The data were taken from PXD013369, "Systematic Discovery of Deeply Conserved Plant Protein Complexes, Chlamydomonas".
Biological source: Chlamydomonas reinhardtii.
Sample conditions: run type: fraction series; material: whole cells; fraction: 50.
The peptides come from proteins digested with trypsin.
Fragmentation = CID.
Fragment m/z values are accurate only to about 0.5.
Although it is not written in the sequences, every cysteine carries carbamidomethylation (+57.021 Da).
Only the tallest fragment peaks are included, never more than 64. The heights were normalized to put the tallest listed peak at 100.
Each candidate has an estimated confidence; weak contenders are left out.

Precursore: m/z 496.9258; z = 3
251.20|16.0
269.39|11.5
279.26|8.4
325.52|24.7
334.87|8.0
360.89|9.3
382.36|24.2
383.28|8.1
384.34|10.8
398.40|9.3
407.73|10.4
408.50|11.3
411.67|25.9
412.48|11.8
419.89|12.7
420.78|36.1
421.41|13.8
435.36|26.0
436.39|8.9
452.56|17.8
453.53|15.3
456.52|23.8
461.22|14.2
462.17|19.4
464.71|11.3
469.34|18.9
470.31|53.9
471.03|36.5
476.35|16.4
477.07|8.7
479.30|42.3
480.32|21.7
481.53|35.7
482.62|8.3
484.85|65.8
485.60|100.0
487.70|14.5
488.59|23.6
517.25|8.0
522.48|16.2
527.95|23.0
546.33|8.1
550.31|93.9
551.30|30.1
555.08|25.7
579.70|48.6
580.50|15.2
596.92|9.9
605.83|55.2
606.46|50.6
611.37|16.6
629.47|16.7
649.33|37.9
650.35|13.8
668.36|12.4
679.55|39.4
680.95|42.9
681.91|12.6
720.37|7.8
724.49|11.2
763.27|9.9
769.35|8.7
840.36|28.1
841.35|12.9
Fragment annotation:
435.36: y3
550.31: y4
649.33: y5
720.37: y6
579.70: y10 2+
680.95: y12 2+
668.36: b7
334.87: b7 2+
769.35: b8
840.36: b9
420.78: b9 2+
470.31: b10 2+
527.95: b11 2+
436.39: y3 isotope
551.30: y4 isotope
650.35: y5 isotope
841.35: b9 isotope
Call: GAAMHVTTAVDFLR
How sure: 99%
PTMs: none; Formula: C65H105N19O19S; Monoisotopic mass: 1487.7555 Da; Intensity explained: 33%; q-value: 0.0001; Protein: Peptidase M20 dimerisation domain-containing protein (CHLRE_17g728100v5, A0A2K3CQS1); Location: 414-427; Species: Chlamydomonas reinhardtii; Precursor neutral mass: 1487.756 Da